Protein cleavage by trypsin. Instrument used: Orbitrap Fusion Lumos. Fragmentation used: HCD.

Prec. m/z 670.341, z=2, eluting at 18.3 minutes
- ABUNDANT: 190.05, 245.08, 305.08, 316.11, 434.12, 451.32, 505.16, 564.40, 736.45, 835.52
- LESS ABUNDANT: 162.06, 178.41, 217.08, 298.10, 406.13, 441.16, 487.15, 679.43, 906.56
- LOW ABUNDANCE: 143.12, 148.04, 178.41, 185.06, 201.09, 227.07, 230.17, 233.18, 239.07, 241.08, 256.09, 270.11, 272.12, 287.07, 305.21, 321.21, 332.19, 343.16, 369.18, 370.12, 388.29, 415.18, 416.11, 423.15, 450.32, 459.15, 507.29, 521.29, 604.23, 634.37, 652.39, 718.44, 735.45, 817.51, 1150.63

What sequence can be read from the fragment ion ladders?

Charge 2+ and m/z 670.341 put the neutral mass of the precursor at 1338.667 Da.

y ladder (C-terminus first), start = water + proton (19.018):
y1 451.32: +432.30 = K(+304.21)
y2 564.40: +113.08 = L/I
y3 679.43: +115.03 = D
y4 736.45: +57.02 = G
y5 835.52: +99.07 = V
y6 906.56: +71.04 = A
y8 1150.63: +244.07 = a gap (could be D + E, or M(+15.99) + P, in either order)
The whole peptide (MH+) lies 189.04 above the last y ion, matching M(+15.99) with the terminal +42.01

b ions, from the N-terminus, starting at a proton (1.007):
b1 190.05: +189.04 = M(+15.99) with the terminal +42.01
b2 305.08: +115.03 = D
b3 434.12: +129.04 = E
b4 505.16: +71.04 = A
b5 604.23: +99.07 = V

[+42.0106]-M[+15.9949]DEAVGDLK[+304.2071] matches; calculated mass 1338.666 Da. The ladders do not distinguish L from I.

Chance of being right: 99%
Peak assignments:
162.06,a1
190.05,b1
201.09,int EA
217.08,int DE-CO
227.07,int DE-H2O
241.08,b2-CH4SO
245.08,int DE
272.12,int VGD
287.07,b2-H2O
298.10,int DEA-H2O
305.08,b2
305.21,whole tag
316.11,int DEA
343.16,int AVGD
370.12,b3-CH4SO
406.13,a3
415.18,int DEAV
416.11,b3-H2O
434.12,b3
441.16,b4-CH4SO
451.32,y1
487.15,b4-H2O
505.16,b4
564.40,y2
604.23,b5
679.43,y3
718.44,y4-H2O
736.45,y4
817.51,y5-H2O
835.52,y5
906.56,y6
1150.63,y8